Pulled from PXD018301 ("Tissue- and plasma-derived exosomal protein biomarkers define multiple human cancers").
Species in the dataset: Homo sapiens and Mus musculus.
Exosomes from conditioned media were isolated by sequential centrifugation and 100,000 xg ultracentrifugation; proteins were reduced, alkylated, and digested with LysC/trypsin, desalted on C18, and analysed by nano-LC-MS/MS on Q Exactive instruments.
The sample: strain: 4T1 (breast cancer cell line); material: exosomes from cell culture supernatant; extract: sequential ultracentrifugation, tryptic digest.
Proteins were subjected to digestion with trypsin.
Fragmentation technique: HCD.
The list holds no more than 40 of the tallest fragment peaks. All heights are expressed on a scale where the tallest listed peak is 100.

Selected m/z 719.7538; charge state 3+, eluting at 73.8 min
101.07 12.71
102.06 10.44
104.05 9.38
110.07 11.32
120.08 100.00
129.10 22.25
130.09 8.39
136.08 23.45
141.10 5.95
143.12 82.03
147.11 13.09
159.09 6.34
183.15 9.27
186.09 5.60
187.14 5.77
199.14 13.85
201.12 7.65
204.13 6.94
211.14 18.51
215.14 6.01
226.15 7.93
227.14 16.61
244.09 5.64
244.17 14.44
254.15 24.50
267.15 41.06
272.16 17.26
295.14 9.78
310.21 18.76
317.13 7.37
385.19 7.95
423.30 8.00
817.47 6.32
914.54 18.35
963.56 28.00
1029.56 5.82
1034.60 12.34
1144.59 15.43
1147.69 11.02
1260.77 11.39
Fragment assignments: 147.11 = y(1), 963.56 = y(9), 1034.60 = y(10), 1147.69 = y(11), 1260.77 = y(12), 272.16 = b(2), 129.10 = y(1)-H2O, 130.09 = y(1)-NH3, 254.15 = b(2)-H2O, 385.19 = b(3)-H2O, 143.12 = a(1), 244.17 = a(2), 310.21 = internal-PLV, 317.13 = internal-MGQ, 423.30 = internal-PLVI, 101.07 = Imm-Q, 102.06 = Imm-E, 104.05 = Imm-M, 110.07 = Imm-H
Possible identities: {"(+57.02)-LTMGQPLVILAPHAVEALVK": 0.40}